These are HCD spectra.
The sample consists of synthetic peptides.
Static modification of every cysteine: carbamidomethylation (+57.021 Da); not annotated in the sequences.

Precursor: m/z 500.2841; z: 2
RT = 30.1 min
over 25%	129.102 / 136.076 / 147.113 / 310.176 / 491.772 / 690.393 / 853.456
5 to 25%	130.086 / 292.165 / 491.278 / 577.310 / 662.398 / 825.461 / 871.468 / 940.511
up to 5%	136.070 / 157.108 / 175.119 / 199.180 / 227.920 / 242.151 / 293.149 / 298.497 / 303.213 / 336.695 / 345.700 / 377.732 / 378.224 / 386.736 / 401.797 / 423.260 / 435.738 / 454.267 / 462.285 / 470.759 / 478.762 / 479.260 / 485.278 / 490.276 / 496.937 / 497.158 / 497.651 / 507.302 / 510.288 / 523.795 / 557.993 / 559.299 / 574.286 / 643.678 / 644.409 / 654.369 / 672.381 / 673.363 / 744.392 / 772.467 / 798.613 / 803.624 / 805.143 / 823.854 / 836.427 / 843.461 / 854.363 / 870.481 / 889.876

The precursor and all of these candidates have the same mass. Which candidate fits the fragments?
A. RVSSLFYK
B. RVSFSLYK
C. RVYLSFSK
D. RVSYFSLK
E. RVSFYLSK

Selected: B, RVSFSLYK. Matched b and y fragment ions: 7 for A, 11 for B, 5 for C, 4 for D and 6 for E.

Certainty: very high
What each peak is: 147.113 -> y(1) | 310.176 -> y(2) | 423.260 -> y(3) | 510.288 -> y(4) | 744.392 -> y(6) | 843.461 -> y(7) | 490.276 -> b(4) | 577.310 -> b(5) | 690.393 -> b(6) | 345.700 -> b(6)²⁺ | 853.456 -> b(7) | 129.102 -> y(1)-H2O | 130.086 -> y(1)-NH3 | 292.165 -> y(2)-H2O | 293.149 -> y(2)-NH3 | 559.299 -> b(5)-H2O | 672.381 -> b(6)-H2O | 673.363 -> b(6)-NH3 | 336.695 -> b(6)-H2O²⁺ | 836.427 -> b(7)-NH3 | 462.285 -> a(4) | 662.398 -> a(6) | 825.461 -> a(7) | 491.278 -> parent-H2O²⁺ | 491.772 -> parent-NH3²⁺ | 136.076 -> immonium Y